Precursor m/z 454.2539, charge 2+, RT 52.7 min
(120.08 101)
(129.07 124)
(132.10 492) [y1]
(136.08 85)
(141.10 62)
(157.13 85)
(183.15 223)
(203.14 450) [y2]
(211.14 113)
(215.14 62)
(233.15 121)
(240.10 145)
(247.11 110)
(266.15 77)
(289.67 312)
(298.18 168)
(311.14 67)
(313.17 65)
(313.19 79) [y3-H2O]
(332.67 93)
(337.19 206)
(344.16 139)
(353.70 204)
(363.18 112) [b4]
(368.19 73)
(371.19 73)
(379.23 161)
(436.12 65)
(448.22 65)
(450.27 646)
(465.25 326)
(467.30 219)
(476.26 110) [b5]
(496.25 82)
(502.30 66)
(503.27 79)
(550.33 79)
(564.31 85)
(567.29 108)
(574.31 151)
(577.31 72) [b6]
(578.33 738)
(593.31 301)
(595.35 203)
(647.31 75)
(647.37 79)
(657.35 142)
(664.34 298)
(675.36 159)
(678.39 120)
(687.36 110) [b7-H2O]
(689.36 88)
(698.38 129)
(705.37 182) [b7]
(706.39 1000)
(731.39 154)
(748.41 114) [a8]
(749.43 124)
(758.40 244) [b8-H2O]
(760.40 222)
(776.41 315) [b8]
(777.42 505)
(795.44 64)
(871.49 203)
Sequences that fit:
#1 GPHALTQAL (probable)
PTMs: none; Chemical formula: C40H66N12O12; Calculated mass: 906.4923 Da; Error: +1.0 ppm; Intensity explained: 19%; Backbone bonds with an ion: 5 of 8; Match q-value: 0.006; Precursor neutral mass: 906.493 Da

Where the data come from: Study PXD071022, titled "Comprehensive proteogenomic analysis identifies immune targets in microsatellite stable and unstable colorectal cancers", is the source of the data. Organism of origin: Homo sapiens. Sample conditions: material: primary tumor tissue (colon); clinical group: gastrointestinal stromal tumor; extract: HLA class I peptides (W6/32 immunoprecipitation). Digestion enzyme: none used. The measurements were made on Orbitrap Ascend.